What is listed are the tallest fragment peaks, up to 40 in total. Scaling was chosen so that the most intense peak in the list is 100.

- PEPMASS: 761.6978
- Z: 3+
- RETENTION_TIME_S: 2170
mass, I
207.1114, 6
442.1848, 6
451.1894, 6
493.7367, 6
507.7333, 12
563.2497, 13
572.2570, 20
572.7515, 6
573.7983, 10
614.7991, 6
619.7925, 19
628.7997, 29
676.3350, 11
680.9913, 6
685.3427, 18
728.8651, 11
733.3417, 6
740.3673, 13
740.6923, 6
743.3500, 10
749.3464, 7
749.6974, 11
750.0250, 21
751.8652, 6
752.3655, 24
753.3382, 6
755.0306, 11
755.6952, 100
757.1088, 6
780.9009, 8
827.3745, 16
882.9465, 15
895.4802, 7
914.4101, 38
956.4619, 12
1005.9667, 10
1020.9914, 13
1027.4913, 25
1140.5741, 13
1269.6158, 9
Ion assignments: 827.3745 -> y7; 914.4101 -> y8; 1027.4913 -> y9; 1140.5741 -> y10; 1269.6158 -> y11; 451.1894 -> b7++; 507.7333 -> b8++; 572.2570 -> b9++; 628.7997 -> b10++; 685.3427 -> b11++; 728.8651 -> b12++; 740.3673 -> y13-NH3++; 442.1848 -> b7-H2O++; 563.2497 -> b9-H2O++; 619.7925 -> b10-H2O++; 676.3350 -> b11-H2O++; 755.6952 -> precursor-H2O+++
Leading candidate: EDKNYHNIEILSSEEFSTK (fairly confident)
PTMs: none | Molecular formula: C99H151N25O37 | Calculated mass: 2282.0703 Da | Error: +0.6 ppm | Cleavages seen: 6 of 18

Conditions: Recorded for this sample: run type: standard. Fragmentation: HCD. The sample consists of synthetic peptides.